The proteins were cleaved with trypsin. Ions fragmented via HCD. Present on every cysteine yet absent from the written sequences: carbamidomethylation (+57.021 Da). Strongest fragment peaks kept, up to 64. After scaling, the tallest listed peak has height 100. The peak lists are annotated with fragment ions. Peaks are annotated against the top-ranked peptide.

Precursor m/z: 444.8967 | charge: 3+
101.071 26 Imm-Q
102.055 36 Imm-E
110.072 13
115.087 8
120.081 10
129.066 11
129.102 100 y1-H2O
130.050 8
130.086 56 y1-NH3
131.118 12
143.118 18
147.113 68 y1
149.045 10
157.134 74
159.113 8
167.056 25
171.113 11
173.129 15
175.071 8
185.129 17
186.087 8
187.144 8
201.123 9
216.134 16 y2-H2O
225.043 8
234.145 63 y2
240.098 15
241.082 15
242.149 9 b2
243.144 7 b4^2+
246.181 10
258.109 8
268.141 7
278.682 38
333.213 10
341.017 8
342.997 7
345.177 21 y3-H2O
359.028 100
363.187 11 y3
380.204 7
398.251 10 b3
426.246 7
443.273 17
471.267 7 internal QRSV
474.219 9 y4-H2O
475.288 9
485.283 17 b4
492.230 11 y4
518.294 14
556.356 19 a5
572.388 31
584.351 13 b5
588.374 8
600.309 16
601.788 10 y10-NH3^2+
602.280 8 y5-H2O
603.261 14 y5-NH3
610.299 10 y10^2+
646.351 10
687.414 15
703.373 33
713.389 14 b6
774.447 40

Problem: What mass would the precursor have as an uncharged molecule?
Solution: 1331.668 Da, the result of (m/z minus 1.00728) times 3.

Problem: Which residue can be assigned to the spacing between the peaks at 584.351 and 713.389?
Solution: The observed gap, 129.038, agrees with the residue mass of glutamate (E), 129.043.

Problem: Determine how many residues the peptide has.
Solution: 11 residues.

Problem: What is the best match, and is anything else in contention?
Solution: LQRSVEQEESK, 99%

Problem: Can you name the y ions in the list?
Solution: y1, y2, y3, y4 and y10.

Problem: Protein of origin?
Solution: Kinectin (Ktn1, Q61595), residues 1129 to 1139; the same sequence is also encoded elsewhere (other genes: 1).